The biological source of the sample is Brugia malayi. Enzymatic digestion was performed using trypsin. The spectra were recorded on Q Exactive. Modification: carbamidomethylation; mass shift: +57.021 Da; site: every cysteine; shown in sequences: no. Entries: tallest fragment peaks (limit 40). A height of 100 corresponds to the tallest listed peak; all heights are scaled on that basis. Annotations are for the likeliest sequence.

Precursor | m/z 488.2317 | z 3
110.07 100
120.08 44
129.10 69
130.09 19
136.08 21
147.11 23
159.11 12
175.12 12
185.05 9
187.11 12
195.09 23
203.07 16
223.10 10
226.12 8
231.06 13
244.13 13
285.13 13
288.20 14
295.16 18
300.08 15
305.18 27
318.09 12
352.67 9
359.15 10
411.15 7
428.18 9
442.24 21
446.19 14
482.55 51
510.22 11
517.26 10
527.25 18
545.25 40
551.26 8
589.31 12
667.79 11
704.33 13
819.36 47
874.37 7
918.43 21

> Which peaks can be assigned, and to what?
110.07 [Imm-H] | 129.10 [y1-H2O] | 482.55 [p-NH3^3] | 819.36 [y7] | 120.08 [Imm-F] | 545.25 [b5] | 305.18 [y3] | 147.11 [y1] | 195.09 [internal-HG] | 442.24 [y4] | 918.43 [y8] | 130.09 [y1-NH3] | 527.25 [b5-H2O] | 295.16 [y5^2] | 203.07 [internal-DS] | 300.08 [internal-DDS-H2O] | 446.19 [b4] | 704.33 [y6] | 285.13 [internal-FH] | 231.06 [internal-DD] | 244.13 [b2] | 318.09 [internal-DDS] | 159.11 [internal-SV-CO] | 187.11 [internal-SV] | 589.31 [y5] | 667.79 [y12^2] | 359.15 [b3] | 517.26 [a5] | 185.05 [internal-DS-H2O] | 352.67 [y6^2] | 428.18 [b4-H2O] | 226.12 [b2-H2O] | 874.37 [b8]

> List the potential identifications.
1) KDDSVVDDFHGTK | 99%

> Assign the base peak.
m/z: 110.07 | Ion: Imm-H | Description: the immonium ion of histidine

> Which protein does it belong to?
Prolyl endopeptidase (Bm9037, A0A0J9XPQ6), residues 81 to 93.